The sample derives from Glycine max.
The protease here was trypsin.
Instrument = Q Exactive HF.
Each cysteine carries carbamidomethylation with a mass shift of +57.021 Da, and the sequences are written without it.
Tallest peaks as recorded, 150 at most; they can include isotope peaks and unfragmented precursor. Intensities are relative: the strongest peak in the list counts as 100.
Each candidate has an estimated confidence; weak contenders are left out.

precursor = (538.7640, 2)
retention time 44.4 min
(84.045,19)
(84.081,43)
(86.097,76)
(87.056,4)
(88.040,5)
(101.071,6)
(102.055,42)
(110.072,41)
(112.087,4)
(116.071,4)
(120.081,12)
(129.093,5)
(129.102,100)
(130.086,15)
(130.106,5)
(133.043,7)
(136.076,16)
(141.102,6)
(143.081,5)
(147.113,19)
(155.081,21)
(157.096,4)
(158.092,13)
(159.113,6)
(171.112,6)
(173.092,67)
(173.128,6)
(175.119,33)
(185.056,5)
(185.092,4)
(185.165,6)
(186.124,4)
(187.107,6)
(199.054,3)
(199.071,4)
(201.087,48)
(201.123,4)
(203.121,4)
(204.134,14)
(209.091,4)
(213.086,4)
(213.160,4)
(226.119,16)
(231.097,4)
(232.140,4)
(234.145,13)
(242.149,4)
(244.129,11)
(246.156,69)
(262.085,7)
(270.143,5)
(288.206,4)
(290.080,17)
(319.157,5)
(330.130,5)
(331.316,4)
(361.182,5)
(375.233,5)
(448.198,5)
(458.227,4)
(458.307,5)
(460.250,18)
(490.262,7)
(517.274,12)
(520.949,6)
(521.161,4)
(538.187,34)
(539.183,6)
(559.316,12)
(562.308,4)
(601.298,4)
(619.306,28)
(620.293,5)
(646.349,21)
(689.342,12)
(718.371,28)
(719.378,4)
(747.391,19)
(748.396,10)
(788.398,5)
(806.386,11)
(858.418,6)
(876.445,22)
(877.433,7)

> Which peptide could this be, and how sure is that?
{"AEETSVVDAR": 0.99}

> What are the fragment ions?
84.045 (E-H2O immonium), 88.040 (D immonium), 102.055 (E immonium), 112.087 (R-NH3 immonium), 158.092 (y1-NH3), 173.092 (a2), 175.119 (y1), 201.087 (b2), 246.156 (y2), 330.130 (b3), 361.182 (y3), 460.250 (y4), 559.316 (y5), 646.349 (y6), 747.391 (y7), 748.396 (y7 13C), 876.445 (y8)

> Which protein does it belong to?
Dentin sialophosphoprotein-like (LOC102661936, K7KPK3), residues 69 to 78.

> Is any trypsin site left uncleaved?
No missed sites.

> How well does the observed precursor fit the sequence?
Theoretical m/z 538.7646; mass error -1.0 ppm.